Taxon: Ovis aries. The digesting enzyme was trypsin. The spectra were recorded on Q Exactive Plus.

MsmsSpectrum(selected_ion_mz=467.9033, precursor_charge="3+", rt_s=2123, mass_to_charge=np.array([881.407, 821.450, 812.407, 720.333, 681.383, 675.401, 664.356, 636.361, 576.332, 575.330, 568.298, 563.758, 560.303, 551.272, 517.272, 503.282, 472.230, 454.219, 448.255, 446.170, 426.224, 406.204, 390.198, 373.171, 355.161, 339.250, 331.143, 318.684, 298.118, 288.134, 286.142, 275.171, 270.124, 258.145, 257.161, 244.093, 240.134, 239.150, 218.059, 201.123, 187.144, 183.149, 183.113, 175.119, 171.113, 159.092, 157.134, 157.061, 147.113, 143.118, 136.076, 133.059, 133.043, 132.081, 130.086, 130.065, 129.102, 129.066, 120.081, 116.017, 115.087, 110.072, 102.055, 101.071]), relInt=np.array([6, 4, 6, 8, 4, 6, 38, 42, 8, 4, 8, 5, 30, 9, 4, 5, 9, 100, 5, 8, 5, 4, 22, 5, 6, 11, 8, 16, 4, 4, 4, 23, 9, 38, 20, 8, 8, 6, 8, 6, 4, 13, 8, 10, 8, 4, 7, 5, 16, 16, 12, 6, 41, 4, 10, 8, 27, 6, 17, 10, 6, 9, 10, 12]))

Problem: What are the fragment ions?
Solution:
- 147.113: y1 +K
- 275.171: y2 +Q
- 390.198: y3 +D
- 503.282: y4 +I
- 560.303: y5 +G
- 720.333: y6 +C[Carbamidomethyl]
- 472.230: b3 +EWR
- 129.102: y1-18
- 130.086: y1-17
- 257.161: y2-18
- 258.145: y2-17
- 373.171: y3-17
- 298.118: b2-18
- 454.219: b3-18
- 551.272: b4-18
- 664.356: b5-18
- 881.407: b7-18
- 102.055: a1
- 288.134: a2
- 143.118: internal-GI-28
- 171.113: internal-GI
- 218.059: internal-C[Carbamidomethyl]G
- 244.093: internal-DQ
- 331.143: internal-IC[Carbamidomethyl]G
- 446.170: internal-C[Carbamidomethyl]GID
- 101.071: Q immonium
- 133.043: C(cam) immonium
- 159.092: W immonium

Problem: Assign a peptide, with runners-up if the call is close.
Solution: EWRPIC[Carbamidomethyl]GIDQK
Assignment confidence: very strong, 99%

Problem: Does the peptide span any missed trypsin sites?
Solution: The peptide contains none.